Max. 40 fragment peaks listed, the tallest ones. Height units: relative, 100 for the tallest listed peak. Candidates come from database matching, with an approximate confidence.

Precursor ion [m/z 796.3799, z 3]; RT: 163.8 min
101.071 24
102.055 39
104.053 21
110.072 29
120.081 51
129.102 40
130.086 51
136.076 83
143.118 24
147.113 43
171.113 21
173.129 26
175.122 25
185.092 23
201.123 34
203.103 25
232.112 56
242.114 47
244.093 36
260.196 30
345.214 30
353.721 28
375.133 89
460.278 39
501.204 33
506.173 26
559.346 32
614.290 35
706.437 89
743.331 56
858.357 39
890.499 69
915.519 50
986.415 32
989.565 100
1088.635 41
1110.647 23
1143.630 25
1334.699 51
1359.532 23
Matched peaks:
147.113	y1 +K
260.196	y2 +I
460.278	y4 +AE
559.346	y5 +V
915.519	y8 +DQI
1143.630	y10 +DI
501.204	b5
614.290	b6 +L
743.331	b7 +E
858.357	b8 +D
986.415	b9 +Q
1359.532	b12 +EED
129.102	y1-H2O
130.086	y1-NH3
101.071	Q immonium
102.055	E immonium
Hits:
1. RGDGDLEDQEEDIDQIVAEIK, 0.99
Modifications: none
Formula: C98H159N27O42
Calculated monoisotopic mass: 2386.1136 Da
Precursor error: +1.8 ppm
Explained intensity: 36%
Bond coverage: 12 of 20
Protein's organism: Homo sapiens
Measured neutral mass: 2386.118 Da

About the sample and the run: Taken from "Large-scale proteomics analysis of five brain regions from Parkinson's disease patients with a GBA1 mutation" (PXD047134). This one is from Homo sapiens. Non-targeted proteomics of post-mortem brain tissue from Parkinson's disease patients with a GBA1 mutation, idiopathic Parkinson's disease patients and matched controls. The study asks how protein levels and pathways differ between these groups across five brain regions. Sample details: material: brain tissue; clinical group: idiopathic Parkinson's disease. Cleavage enzyme: trypsin. Spectra were acquired by HCD fragmentation; the instrument was Q Exactive HF.